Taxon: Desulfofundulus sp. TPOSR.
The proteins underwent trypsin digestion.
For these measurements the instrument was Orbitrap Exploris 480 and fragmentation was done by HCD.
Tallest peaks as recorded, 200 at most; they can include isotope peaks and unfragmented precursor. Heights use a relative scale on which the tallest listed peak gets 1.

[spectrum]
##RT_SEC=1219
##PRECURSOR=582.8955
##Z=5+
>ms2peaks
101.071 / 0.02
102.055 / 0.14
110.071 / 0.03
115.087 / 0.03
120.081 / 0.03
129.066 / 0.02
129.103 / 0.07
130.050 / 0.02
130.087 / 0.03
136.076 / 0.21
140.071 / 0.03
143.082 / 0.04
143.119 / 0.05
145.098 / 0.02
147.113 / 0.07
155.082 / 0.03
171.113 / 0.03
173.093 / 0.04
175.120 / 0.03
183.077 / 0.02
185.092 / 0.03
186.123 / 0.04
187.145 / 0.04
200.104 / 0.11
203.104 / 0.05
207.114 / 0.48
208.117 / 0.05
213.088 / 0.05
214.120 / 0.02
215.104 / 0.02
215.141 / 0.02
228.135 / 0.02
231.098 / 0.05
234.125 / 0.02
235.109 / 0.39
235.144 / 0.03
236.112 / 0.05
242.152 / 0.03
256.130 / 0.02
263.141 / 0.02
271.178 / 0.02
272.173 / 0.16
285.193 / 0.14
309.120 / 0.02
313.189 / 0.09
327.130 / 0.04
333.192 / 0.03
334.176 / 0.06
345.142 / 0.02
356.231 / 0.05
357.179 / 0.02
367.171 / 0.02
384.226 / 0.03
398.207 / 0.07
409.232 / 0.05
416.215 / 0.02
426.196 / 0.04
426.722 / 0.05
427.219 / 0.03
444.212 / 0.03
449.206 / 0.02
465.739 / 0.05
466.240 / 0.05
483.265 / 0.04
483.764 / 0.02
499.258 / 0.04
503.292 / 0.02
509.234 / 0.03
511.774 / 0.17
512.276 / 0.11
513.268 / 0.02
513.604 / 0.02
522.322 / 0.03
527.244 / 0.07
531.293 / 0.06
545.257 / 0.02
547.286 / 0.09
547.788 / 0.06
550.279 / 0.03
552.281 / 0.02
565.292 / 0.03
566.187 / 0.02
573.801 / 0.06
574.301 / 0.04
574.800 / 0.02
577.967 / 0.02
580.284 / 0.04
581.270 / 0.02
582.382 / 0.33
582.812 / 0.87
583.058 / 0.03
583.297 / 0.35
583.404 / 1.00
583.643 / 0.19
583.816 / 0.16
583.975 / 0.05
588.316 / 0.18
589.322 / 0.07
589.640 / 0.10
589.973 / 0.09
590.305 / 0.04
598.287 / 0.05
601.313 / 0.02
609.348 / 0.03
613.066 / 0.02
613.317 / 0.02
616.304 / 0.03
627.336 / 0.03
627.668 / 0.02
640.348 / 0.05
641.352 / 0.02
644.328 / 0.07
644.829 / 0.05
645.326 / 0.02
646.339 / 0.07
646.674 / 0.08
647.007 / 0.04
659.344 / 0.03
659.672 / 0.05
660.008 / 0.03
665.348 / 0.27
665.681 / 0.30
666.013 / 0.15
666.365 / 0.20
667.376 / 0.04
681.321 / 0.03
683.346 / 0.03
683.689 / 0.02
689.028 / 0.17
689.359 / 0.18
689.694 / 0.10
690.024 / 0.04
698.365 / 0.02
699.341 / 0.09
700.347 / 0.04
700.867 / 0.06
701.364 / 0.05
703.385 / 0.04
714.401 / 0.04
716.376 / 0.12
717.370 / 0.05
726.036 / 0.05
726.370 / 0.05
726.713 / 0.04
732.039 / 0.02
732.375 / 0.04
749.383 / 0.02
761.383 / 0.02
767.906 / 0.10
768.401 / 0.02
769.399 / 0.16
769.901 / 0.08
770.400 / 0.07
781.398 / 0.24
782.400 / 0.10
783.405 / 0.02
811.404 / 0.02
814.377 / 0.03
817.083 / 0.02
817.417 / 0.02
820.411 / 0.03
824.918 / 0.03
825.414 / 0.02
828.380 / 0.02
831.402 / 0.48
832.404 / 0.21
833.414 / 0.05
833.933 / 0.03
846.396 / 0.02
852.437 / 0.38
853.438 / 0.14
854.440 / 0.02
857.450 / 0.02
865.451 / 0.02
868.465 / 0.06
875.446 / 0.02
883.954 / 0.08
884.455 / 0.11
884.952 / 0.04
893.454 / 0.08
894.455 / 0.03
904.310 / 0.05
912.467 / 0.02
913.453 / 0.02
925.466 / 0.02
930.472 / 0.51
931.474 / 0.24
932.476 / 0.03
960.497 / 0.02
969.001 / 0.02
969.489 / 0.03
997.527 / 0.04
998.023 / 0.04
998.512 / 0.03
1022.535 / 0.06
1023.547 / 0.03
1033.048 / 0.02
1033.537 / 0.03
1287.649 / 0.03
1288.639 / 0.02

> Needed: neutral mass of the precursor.
With 1.00728 as the proton mass, (m/z − 1.00728) × 5 = 2909.441 Da.

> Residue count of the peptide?
Number of residues: 27.

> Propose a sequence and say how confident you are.
ETNVTATEAGGITQHIGAYQVEHNNKK [99%]

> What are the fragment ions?
y18+++ isotope (665.681) | y18+++ (665.348) | Imm-Y (136.076) | y19+++ isotope (689.359) | y19+++ (689.028) | y6+ (769.399) | y18+++ 2nd isotope (666.013) | a1+ (102.055) | y15++ isotope (884.455) | y19+++ 2nd isotope (689.694) | y15+++ (589.640) | y15+++ isotope (589.973) | b7-H2O+ (699.341) | y17+++ isotope (646.674) | y15++ (883.954) | y1+ (147.113) | y17+++ (646.339) | y11++ (644.328) | b5-H2O+ (527.244) | y6+ isotope (770.400) | y1-H2O+ (129.103) | y12++ (700.867) | y7+ (868.465) | b2+ (231.098) | b6-H2O+ (598.287) | a2+ (203.104) | b2-H2O+ (213.088) | y5+ (640.348) | y11++ isotope (644.829) | y12++ isotope (701.364) | b3-H2O+ (327.130) | y18++ isotope (998.023) | b4-H2O+ (426.196) | y17+++ 2nd isotope (647.007) | y18++ (997.527) | y20+++ isotope (732.375) | y19+++ 3rd isotope (690.024) | b7-H2O+ isotope (700.347) | y15++ 2nd isotope (884.952) | y15+++ 2nd isotope (590.305) | y1-NH3+ (130.087) | b4+ (444.212) | b6+ (616.304) | Imm-H (110.071) | int. IGA (242.152) | y16+++ (627.336) | y11+ (1287.649) | y14-NH3++ (824.918) | y4+ (503.292) | Imm-Q (101.071) | y20+++ (732.039) | y5+ isotope (641.352) | y16+++ isotope (627.668) | y19++ (1033.048) | b5+ (545.257) | y17++ (969.001) | y11++ 2nd isotope (645.326) | y13+++ (513.268) | a4+ (416.215) | b8+ (846.396) | y14-NH3++ isotope (825.414) | y5+++ (214.120) | b3+ (345.142) | int. GGI (228.135) | y17-NH3++ (960.497) | y15-NH3++ (875.446) | b8-H2O+ (828.380) | int. QVE (357.179) | int. TQH (367.171) | y13+++ isotope (513.604)

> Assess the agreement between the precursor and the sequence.
By calculation the m/z is 582.8926, which means an error of +4.9 ppm.